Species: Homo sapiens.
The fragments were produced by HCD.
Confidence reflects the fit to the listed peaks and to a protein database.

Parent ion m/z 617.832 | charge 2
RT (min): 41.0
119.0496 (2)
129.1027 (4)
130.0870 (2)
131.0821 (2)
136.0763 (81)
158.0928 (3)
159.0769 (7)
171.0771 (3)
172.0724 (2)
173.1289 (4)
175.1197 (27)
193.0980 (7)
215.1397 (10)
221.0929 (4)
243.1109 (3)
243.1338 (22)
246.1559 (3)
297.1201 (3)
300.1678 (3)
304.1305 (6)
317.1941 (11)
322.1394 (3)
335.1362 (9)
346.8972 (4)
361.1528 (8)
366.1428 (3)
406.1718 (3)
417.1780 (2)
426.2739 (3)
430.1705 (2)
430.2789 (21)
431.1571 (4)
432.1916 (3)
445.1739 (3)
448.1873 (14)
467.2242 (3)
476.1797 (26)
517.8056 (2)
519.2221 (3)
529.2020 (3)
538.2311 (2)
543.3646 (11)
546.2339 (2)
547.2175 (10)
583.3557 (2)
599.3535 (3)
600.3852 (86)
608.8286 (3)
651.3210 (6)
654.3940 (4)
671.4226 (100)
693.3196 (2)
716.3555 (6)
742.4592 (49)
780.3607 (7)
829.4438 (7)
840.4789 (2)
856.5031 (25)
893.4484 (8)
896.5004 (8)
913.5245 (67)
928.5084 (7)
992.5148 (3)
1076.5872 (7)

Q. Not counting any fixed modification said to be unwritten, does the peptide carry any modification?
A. The answer is no.

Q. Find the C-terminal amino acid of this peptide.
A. Arginine, written R.

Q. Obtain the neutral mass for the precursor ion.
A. Evaluating 2 × (m/z − 1.00728) gives 1233.649 Da.

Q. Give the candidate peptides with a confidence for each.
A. TGYGNAAGLLAAR
Chance of being right: 99%
Not ruled out: n/a

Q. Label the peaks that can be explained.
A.
175.1197: y1
246.1559: y2
317.1941: y3
430.2789: y4
543.3646: y5
600.3852: y6
671.4226: y7
742.4592: y8
856.5031: y9
913.5245: y10
1076.5872: y11
159.0769: b2
322.1394: b3
158.0928: y1-NH3
300.1678: y3-NH3
583.3557: y6-NH3
654.3940: y7-NH3
896.5004: y10-NH3
304.1305: b3-H2O
361.1528: b4-H2O
476.1797: b5-NH3
546.2339: b6-H2O
547.2175: b6-NH3
131.0821: a2
608.8286: precursor-H2O 2+
172.0724: int. GN
193.0980: int. GY-CO
221.0929: int. GY
243.1109: int. GNA
335.1362: int. YGN
406.1718: int. YGNA
136.0763: Imm-Y

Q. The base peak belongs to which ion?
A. The identity of the m/z 671.4226 peak is y7: the last 7 residues (AGLLAAR), charge 1+.